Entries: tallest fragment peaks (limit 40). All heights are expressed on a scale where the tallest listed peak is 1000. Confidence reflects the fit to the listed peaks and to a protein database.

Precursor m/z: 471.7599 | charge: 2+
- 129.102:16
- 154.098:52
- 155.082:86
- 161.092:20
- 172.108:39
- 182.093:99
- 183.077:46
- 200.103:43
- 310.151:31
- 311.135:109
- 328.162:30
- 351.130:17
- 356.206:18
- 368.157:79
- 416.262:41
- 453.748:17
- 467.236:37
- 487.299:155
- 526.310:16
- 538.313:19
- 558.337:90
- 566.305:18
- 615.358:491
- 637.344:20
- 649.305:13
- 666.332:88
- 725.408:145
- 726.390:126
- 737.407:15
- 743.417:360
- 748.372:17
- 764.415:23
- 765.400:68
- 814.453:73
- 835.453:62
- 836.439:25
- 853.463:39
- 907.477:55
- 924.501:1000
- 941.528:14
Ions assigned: y2 at 161.09, a2 at 172.11, b2-H2O at 182.09, b2-NH3 at 183.08, b2 at 200.10, b3-H2O at 310.15, b3-NH3 at 311.14, b3 at 328.16, internal GAAR at 356.21, b4-NH3 at 368.16, y4 at 416.26, y5 at 487.30, y6 at 558.34, y7 at 615.36, b7-NH3 at 666.33, y8-NH3 at 726.39, y8 at 743.42, b8-H2O at 764.42, b8-NH3 at 765.40, y9 at 814.45, b9-H2O at 835.45, b9-NH3 at 836.44, b9 at 853.46
Rank 1: QAQGAARVAA
Match probability: 99%
Precursor mass error: +1.0 ppm; Matched intensity: 58%; Bond coverage: 8 of 9; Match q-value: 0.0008; Protein: Thymidine phosphorylase (TYMP, P19971); Residues: 323-332; Species: Homo sapiens; Measured neutral mass: 941.505 Da; Order taken from the database: R7-V8

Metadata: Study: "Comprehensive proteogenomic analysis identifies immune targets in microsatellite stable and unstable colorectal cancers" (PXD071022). The biological material was derived from Homo sapiens. Sample conditions: material: primary tumor tissue (colon); clinical group: colorectal adenocarcinoma; extract: HLA class I peptides (W6/32 immunoprecipitation). No protease was added before measurement. The instrument was Orbitrap Ascend.